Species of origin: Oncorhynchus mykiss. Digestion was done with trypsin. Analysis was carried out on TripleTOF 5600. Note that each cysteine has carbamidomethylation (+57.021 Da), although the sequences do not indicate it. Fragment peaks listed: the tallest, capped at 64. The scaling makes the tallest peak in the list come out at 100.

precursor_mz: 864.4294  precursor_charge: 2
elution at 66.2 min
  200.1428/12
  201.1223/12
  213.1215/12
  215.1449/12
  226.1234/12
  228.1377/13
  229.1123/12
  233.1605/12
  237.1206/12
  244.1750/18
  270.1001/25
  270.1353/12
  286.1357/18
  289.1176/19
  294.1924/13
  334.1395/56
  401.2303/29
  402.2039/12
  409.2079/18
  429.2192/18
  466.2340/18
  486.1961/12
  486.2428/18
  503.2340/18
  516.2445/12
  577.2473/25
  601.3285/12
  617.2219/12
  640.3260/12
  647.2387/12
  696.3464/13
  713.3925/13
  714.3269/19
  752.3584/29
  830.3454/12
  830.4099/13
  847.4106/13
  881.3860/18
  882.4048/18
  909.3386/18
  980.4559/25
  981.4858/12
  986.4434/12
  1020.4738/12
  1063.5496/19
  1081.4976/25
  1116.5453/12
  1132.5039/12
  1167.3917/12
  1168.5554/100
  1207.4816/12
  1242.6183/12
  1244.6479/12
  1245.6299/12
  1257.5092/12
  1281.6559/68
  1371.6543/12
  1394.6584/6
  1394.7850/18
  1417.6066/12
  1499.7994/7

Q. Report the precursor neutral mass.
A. Neutral mass = 2 × (m/z − 1.00728) = 1726.844 Da.

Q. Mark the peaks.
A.
* 409.2079 = y3 +DFK
* 466.2340 = y4 +G
* 752.3584 = y7 +GTQ
* 881.3860 = y8 +E
* 980.4559 = y9 +V
* 1081.4976 = y10 +T
* 1168.5554 = y11 +S
* 1281.6559 = y12 +L
* 334.1395 = b3 +EGF
* 429.2192 = b4-H2O
* 1116.5453 = b11-H2O

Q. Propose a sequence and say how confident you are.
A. EGFILSTVEGTQGDFK
Conf.: 0.99
Could also be: -

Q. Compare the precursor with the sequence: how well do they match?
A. The expected m/z is 864.4280, making the error +1.7 ppm.

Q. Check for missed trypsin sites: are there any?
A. The peptide contains none.